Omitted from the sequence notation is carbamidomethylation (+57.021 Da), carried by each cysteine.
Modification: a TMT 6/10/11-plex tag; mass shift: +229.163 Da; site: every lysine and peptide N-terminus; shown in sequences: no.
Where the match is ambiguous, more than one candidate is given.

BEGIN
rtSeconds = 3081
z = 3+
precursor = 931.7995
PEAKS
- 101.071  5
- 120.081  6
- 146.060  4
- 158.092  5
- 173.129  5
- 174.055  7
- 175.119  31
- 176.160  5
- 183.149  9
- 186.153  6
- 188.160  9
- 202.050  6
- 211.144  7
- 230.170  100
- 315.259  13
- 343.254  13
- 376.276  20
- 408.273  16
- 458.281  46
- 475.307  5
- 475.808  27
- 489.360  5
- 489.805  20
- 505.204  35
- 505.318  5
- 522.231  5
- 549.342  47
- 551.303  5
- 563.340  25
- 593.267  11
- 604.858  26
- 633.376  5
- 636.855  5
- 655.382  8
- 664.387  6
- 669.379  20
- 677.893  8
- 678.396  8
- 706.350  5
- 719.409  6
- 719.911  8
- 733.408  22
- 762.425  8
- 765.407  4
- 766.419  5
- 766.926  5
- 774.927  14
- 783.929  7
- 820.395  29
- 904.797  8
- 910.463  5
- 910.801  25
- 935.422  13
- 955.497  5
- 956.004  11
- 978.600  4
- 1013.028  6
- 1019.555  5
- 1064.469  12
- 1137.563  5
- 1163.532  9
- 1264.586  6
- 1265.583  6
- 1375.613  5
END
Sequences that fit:
1) LDKYFM[Oxidation]EQTVEDNLAW[Dioxidation]ER: 0.90
Modifications: oxidation on M6 and dioxidation on W16
Molecular formula: C118[13C]8H191N27[15N]2O40S
Calculated mass: 2792.3733 Da
Explained intensity: 53%
Backbone bonds with an ion: 15 of 17
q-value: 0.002
Protein's organism: Mus musculus
Order not fixed by the main ion series: E7-Q8, W16-E17
Marked peaks: 230.17 tag ion, 458.28 b2, 505.20 y3-NH3, 175.12 y1, 820.40 y6, 563.34 b5^2, 489.81 b4^2, 408.27 b3^2, 343.25 b1, 935.42 y7, 315.26 a1, 1064.47 y8, 593.27 y4, 1163.53 y9, 1265.58 y10+i, 1264.59 y10, 120.08 imm(F), 158.09 y1-NH3, 636.86 b6^2, 706.35 y5, 910.46 p-CH4SO^3, 522.23 y3, 101.07 imm(Q), 1375.61 y11-NH3, 765.41 b8^2, 978.60 b4

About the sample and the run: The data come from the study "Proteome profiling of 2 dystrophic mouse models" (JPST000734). The sample comes from Mus musculus. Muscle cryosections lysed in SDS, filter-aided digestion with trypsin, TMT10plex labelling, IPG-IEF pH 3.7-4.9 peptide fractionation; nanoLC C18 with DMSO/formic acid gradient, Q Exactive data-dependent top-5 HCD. Sample details: strain: C57BL/6 background; material: tibialis anterior muscle; health: mixed: healthy and Duchenne muscular dystrophy models; time: 80 weeks of age; multiplexed genotypes: wild type, mdx, mdx52 (3 mice each); fraction: IEF fraction 30. Protein cleavage by trypsin. Setup: Q Exactive, HCD.